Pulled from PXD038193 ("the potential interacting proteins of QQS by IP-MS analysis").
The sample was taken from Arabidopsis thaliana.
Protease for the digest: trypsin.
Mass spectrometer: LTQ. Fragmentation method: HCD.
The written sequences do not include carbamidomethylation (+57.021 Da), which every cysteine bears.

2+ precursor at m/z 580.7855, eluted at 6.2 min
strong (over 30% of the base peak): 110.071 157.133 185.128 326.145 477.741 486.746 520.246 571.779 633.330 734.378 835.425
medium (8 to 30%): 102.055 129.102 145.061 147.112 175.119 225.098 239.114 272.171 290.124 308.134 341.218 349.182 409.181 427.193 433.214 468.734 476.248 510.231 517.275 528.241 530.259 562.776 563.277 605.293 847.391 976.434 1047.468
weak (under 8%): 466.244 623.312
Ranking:
1) IAENQENSQK, probability 0.90
PTMs: none; Elemental formula: C46H77N15O20; Precursor mass error: +8.2 ppm; Intensity explained: 22%; Cleavages seen: 6 of 9; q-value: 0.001; Order not shown by the fragments: N4-Q5, N7-Q9
Peak identities: y1 at 147.112; y4 at 476.248; y5 at 605.293; y7 at 847.391; y8 at 976.434; y9 at 1047.468; b2 at 185.128; y1-H2O at 129.102; a2 at 157.133; precursor-H2O++ at 571.779; immonium E at 102.055